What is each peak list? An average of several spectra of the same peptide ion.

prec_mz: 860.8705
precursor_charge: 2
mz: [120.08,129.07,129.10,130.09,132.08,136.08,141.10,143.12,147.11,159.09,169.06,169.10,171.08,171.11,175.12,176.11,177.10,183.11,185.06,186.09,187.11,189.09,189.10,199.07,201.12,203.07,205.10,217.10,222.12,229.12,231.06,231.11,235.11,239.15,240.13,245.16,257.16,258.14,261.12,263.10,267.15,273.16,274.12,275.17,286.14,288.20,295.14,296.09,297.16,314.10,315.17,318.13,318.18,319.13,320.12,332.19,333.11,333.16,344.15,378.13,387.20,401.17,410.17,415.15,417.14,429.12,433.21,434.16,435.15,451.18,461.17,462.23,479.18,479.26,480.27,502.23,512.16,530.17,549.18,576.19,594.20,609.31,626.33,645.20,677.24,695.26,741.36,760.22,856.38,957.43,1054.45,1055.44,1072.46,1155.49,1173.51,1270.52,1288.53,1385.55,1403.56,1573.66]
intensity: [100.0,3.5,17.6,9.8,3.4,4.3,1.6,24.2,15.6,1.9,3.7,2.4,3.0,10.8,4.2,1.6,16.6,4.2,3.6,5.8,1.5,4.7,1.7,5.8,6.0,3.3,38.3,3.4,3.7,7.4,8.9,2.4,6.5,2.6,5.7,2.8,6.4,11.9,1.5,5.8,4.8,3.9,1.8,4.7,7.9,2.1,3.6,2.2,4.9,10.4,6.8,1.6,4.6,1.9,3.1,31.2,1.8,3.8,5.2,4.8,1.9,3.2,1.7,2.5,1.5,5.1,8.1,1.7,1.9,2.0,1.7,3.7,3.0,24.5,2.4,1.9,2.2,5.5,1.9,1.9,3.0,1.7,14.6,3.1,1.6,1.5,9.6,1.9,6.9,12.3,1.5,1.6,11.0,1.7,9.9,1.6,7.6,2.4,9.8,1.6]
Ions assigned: 120.08 = imm F, 129.10 = y1-H2O, 130.09 = y1-NH3, 143.12 = internal-GL-CO, 147.11 = y1, 171.11 = internal-GL, 177.10 = a2, 186.09 = internal-GQ, 201.12 = internal-LD-CO, 203.07 = internal-DD-CO, 205.10 = b2, 229.12 = internal-LD, 231.06 = internal-DD, 235.11 = internal-DF-CO, 257.16 = y2-H2O, 258.14 = y2-NH3, 263.10 = internal-DF, 267.15 = internal-FF-CO, 275.17 = y2, 286.14 = internal-GLD, 295.14 = internal-FF, 315.17 = y3-NH3, 318.13 = internal-TDT, 318.18 = b3, 332.19 = y3, 333.16 = internal-FGQ, 344.15 = internal-LDD, 378.13 = internal-DDF, 401.17 = internal-GLDD, 410.17 = internal-DFF, 433.21 = b4, 462.23 = y4-NH3, 479.18 = internal-TDDF, 479.26 = y4, 480.27 = y4 M+1, 609.31 = y5-NH3, 626.33 = y5, 741.36 = y6, 856.38 = y7, 957.43 = y8, 1054.45 = y9-H2O, 1055.44 = y9-NH3, 1072.46 = y9, 1155.49 = y10-H2O, 1173.51 = y10, 1270.52 = y11-H2O, 1288.53 = y11, 1385.55 = y12-H2O, 1403.56 = y12, 1573.66 = y14
Assignment: FGLDDTDTDDFFGQK
Confidence: 0.99
Modifications: none; Explained intensity: 78%

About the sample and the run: Origin (species): Escherichia coli. The fragmentation method was HCD.